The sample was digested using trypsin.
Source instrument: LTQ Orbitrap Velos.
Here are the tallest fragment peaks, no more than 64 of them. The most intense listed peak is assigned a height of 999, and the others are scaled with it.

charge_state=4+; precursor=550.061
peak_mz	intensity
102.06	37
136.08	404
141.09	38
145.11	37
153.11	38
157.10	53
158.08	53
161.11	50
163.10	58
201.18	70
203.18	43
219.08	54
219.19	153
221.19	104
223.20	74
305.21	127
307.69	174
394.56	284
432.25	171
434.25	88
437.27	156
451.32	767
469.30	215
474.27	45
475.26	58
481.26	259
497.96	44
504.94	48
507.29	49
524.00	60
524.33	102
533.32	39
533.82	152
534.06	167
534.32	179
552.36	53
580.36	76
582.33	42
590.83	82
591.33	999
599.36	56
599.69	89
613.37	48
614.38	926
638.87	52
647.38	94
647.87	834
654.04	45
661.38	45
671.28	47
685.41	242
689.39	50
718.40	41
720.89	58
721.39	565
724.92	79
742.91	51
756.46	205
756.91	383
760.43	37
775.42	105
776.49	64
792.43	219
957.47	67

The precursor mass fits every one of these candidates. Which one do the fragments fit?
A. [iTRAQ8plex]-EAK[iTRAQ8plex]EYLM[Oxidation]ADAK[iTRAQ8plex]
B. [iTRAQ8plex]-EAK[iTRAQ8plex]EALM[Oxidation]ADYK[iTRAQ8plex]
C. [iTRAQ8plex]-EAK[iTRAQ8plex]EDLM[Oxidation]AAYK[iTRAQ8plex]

Which one? C, [iTRAQ8plex]-EAK[iTRAQ8plex]EDLM[Oxidation]AAYK[iTRAQ8plex].

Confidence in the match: 99%
Peak labels: 591.33 -> b5++; 614.38 -> y2; 647.87 -> b6++; 451.32 -> y1; 721.39 -> b7++; 136.08 -> imm. Y; 756.91 -> b8++; 685.41 -> y3; 792.43 -> b9++; 469.30 -> b3++; 756.46 -> y4; 534.32 -> precursor-CH4SO++++ isotope; 307.69 -> y2++; 534.06 -> precursor-CH4SO++++; 533.82 -> b4++; 305.21 -> cleaved tag; 434.25 -> b1; 219.08 -> int M[Oxidation]A; 638.87 -> b6-H2O++; 582.33 -> b5-H2O++; 102.06 -> imm. E